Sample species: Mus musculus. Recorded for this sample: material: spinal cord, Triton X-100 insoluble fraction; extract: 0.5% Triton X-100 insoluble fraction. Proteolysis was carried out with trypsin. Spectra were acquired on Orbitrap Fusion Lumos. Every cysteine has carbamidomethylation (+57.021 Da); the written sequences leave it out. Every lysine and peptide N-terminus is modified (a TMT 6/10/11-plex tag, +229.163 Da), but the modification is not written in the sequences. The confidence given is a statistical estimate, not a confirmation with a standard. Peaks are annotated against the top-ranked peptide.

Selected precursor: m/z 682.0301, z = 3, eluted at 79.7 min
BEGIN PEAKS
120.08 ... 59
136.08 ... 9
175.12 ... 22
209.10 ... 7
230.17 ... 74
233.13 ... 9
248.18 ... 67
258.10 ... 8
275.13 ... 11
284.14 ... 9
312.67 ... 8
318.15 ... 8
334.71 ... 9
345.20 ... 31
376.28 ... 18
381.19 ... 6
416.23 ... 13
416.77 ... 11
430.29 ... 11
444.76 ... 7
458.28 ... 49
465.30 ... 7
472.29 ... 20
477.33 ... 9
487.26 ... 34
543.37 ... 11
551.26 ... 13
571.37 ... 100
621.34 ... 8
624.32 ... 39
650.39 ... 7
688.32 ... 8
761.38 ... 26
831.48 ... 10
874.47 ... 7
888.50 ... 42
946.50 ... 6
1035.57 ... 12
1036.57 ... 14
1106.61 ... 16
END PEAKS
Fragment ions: 175.12 [y1], 551.26 [y5], 688.32 [y6], 345.20 [b1], 458.28 [b2], 571.37 [b3], 831.48 [b5], 888.50 [b6], 1035.57 [b7], 1106.61 [b8], 416.23 [y4-CH4SO], 487.26 [y5-CH4SO], 624.32 [y6-CH4SO], 761.38 [y7-CH4SO], 874.47 [y8-CH4SO], 430.29 [a2], 543.37 [a3], 209.10 [int. HA], 275.13 [int. HH], 318.15 [int. PYG], 120.08 [F immonium], 136.08 [Y immonium], 230.17 [intact tag], 1036.57 [b7 M+1]
Peptide: DLLPYGFAIHHAGM[Oxidation]TR
ID confidence: firm, 99%
Theoretical neutral mass: 2043.0563 Da | Source protein: U5 small nuclear ribonucleoprotein 200 kDa helicase (Snrnp200, Q6P4T2) | Species: Mus musculus | Observed mass: 2043.068 Da | Residues the ladder does not order: P4-Y5, I9-H10, A12-T15